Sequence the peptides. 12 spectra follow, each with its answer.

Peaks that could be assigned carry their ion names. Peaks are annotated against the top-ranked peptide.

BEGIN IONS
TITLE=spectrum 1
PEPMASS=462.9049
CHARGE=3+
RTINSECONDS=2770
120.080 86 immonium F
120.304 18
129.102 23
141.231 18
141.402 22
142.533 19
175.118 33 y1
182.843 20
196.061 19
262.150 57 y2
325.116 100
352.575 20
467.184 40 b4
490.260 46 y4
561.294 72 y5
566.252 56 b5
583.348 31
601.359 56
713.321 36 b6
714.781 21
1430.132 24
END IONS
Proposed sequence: DHDVVFLALDSR
Posterior probability: 99%

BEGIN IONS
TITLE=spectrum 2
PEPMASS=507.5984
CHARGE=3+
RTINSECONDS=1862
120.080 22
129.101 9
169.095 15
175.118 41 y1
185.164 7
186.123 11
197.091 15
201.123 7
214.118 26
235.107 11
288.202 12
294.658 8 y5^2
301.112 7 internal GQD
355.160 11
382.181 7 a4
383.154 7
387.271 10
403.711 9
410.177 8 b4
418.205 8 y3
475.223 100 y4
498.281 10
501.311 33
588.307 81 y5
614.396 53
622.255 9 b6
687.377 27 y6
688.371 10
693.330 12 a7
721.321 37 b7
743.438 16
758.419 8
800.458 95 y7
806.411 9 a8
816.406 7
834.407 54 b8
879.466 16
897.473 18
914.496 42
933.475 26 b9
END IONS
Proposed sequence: GTNHPDVLVLGQDR
Posterior probability: 99%

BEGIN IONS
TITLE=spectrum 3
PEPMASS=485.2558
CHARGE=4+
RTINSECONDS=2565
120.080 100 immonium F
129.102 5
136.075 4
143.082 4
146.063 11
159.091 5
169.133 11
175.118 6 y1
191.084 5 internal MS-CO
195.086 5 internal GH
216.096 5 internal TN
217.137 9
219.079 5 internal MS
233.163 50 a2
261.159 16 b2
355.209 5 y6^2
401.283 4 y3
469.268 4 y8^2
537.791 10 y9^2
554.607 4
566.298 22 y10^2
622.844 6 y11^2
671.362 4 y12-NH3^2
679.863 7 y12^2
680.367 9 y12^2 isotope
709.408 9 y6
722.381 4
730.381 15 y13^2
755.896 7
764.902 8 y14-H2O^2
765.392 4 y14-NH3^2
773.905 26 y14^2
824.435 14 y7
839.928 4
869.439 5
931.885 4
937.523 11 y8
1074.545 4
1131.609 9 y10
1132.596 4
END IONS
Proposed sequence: FLMSTNIGHLDGNHLIR
Posterior probability: 99%

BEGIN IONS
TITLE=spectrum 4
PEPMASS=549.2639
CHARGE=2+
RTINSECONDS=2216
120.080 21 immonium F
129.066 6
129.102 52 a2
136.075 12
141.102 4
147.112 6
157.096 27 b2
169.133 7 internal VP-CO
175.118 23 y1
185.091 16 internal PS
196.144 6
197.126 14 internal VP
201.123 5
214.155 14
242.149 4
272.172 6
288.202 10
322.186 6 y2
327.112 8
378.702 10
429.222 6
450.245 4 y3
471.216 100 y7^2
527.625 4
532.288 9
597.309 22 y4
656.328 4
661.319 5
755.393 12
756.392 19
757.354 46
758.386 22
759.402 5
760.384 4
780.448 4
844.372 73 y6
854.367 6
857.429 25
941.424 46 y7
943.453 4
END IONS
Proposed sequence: GVPSC(+57.02)FQFR
Posterior probability: 99%

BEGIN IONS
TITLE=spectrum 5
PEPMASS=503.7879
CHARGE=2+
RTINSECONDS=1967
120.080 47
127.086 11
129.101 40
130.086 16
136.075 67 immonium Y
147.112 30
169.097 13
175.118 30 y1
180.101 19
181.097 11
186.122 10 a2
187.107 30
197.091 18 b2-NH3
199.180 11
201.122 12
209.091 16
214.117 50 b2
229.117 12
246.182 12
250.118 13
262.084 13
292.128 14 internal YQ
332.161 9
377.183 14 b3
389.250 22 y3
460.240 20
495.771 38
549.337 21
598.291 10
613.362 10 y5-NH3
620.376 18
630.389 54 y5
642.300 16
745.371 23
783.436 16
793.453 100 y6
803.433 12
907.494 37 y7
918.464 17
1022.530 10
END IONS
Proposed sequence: VNYQLTIR
Posterior probability: 99%

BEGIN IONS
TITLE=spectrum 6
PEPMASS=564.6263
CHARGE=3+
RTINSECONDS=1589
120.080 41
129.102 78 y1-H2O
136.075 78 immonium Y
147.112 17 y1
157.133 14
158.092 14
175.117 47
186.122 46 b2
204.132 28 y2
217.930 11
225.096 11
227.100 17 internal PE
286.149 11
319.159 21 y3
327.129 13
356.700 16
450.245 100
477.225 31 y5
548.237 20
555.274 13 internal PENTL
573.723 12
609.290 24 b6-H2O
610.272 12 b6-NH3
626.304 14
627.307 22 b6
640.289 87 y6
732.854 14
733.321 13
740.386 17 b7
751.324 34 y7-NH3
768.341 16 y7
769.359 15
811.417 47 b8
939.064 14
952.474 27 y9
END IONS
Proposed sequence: GKPENTLALQYGTDGK
Posterior probability: 99%

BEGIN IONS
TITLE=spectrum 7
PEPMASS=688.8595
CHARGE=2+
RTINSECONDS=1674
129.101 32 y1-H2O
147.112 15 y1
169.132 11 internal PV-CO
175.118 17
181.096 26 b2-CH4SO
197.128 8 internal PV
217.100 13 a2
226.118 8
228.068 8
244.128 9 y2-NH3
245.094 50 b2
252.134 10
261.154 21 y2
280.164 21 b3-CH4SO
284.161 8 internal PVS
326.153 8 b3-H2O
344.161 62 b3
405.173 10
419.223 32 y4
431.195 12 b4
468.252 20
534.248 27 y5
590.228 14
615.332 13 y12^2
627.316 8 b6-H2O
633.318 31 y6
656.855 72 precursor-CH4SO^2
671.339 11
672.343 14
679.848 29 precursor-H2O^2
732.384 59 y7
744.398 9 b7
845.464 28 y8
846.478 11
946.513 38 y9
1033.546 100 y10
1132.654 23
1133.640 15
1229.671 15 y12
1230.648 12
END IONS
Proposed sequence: M(+15.99)PVSTIVVDSANK
Posterior probability: 99%

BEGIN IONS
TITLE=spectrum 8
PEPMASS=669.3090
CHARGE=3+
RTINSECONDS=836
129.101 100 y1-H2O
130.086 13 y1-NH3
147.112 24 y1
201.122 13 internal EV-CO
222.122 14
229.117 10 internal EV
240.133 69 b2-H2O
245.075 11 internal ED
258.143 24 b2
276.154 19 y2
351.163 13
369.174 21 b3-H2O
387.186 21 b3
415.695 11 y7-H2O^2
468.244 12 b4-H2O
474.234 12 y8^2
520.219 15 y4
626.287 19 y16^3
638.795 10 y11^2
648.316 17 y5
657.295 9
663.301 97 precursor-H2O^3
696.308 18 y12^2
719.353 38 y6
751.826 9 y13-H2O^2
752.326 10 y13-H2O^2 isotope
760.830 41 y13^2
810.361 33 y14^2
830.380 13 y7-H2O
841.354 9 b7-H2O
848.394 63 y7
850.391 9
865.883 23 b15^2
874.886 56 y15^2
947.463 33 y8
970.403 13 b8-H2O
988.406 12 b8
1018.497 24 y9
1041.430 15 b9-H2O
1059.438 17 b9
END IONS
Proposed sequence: EKEVEDEEAVEAKDEEK
Posterior probability: 99%

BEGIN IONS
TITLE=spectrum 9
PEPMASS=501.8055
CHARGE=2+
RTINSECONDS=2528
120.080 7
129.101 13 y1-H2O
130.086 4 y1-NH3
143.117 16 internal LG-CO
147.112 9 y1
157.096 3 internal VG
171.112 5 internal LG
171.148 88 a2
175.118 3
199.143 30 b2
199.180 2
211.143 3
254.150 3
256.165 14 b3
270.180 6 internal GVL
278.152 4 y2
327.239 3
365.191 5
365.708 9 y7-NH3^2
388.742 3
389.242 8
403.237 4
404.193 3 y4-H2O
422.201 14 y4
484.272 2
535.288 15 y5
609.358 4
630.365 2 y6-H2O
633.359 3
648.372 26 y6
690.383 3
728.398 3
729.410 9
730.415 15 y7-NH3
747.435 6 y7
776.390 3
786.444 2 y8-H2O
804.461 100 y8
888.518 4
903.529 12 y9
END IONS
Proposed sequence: VVGVLLGSMK
Posterior probability: 99%

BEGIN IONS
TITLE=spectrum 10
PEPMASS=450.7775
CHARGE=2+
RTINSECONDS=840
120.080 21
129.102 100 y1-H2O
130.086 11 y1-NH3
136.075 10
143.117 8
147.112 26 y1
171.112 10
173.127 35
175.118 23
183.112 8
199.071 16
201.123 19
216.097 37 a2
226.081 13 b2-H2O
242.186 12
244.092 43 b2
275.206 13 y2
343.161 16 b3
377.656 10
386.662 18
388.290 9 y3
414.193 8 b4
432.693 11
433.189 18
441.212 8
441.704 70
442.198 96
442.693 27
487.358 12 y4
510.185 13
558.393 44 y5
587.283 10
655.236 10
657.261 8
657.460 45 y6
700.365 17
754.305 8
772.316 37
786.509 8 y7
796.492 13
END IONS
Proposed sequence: NEVAVLKK
Posterior probability: 99%

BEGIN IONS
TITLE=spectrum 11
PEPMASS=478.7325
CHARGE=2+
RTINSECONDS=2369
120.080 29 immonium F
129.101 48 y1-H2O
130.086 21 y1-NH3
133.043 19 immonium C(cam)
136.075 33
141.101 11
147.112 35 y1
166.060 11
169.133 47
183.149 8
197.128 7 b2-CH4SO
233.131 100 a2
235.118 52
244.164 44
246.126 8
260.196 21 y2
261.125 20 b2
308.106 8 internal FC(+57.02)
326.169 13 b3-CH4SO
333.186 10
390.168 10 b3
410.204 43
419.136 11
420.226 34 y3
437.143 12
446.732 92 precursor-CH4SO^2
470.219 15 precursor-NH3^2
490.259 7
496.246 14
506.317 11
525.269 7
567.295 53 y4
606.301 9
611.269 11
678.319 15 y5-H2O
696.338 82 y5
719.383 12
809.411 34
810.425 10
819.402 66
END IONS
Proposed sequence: M(+15.99)LEFC(+57.02)LK
Posterior probability: 99%

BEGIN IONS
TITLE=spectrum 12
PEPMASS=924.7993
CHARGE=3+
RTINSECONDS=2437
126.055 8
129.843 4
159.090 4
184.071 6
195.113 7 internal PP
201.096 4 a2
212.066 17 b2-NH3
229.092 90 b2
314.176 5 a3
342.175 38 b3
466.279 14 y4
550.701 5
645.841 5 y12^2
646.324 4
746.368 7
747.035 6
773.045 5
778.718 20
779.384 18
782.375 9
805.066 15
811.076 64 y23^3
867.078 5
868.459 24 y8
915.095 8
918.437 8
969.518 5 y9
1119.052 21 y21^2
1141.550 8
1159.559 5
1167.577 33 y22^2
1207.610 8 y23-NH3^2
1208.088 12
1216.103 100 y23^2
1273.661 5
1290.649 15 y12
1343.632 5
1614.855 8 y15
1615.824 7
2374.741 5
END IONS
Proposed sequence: NNIPPPSYSSTPNLPSHTPFSAPPPR
Posterior probability: 90%

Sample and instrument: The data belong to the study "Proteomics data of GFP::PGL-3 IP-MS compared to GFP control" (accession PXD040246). Sample: Caenorhabditis elegans. The sample: material: embryos; treatment: heat stress (26 °C); extract: GFP-Trap immunoprecipitation. Proteins were digested with trypsin. The fragmentation method was HCD, and the measurements were made on Orbitrap Exploris 480.